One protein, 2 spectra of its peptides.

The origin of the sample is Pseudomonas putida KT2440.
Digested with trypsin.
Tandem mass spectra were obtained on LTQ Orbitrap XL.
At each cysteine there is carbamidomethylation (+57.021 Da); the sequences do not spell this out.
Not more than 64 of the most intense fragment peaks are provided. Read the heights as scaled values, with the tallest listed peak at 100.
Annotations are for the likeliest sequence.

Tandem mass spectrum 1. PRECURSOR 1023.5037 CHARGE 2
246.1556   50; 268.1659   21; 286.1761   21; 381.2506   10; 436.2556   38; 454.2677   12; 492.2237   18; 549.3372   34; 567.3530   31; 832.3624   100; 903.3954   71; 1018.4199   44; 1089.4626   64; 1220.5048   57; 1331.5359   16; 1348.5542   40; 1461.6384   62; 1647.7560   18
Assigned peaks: y2 246.1556, y4 492.2237, y7 832.3624, y8 903.3954, y9 1018.4199, y10 1089.4626, y11 1220.5048, y12 1348.5542, y13 1461.6384, y15 1647.7560, b3 286.1761, y12-NH3 1331.5359, b3-H2O 268.1659, b4-H2O 381.2506, b6-H2O 567.3530
Call: AITISVLQMADAPQDMDAR, probability 0.99

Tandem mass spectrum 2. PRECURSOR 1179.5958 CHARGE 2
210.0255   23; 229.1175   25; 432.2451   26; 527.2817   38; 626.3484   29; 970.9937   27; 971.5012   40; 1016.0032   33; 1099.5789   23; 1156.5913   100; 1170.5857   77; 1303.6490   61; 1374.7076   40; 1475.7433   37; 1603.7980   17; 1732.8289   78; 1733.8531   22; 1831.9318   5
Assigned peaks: y4 432.2451, y10 1099.5789, y11 1156.5913, y12 1303.6490, y13 1374.7076, y14 1475.7433, y15 1603.7980, y16 1732.8289, y17 1831.9318, y19²⁺ 1016.0032, b2 229.1175, b5 527.2817, b6 626.3484, y18-H2O²⁺ 971.5012, prec-H2O²⁺ 1170.5857
Call: EVVAQVEQTAFGPAQNEKGEVK, probability 0.99

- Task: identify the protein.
  NAD-specific glutamate dehydrogenase (gdhB, Q88L55).